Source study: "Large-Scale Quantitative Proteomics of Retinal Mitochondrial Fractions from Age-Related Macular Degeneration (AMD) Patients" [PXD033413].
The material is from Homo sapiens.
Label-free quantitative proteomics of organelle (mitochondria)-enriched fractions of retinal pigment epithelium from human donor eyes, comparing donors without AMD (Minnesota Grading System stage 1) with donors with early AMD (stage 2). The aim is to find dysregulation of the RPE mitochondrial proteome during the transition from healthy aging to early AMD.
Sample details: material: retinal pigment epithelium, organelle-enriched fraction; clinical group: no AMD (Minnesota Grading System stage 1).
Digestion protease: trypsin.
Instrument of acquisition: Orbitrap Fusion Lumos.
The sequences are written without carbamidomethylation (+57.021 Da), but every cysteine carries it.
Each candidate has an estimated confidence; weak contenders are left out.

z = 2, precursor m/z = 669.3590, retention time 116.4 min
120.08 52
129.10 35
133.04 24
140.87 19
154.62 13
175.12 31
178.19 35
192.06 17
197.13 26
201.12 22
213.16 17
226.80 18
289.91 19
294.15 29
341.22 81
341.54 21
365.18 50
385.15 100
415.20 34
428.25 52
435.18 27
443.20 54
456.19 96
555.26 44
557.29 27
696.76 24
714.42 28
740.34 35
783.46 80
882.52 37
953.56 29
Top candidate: (pyro)-QICAVILESPPK
ID confidence: 0.99
Modified residues: cyclisation to pyroglutamate on the N-terminus; Molecular formula: C60H100N14O18S; Precursor mass error: -2.0 ppm; Bond coverage: 6 of 11; From protein: Poly(rC)-binding protein 4 (PCBP4, P57723); Protein positions: 165-176; Precursor neutral mass: 1336.703 Da; Stretches of unproven order: Q1-C3, P10-K12
Annotation:
129.10,y(1)-H2O
133.04,imm(C(cam))
197.13,a(2)
341.22,y(3)
385.15,b(3)
428.25,y(4)
456.19,b(4)
555.26,b(5)
557.29,y(5)
783.46,y(7)
882.52,y(8)
953.56,y(9)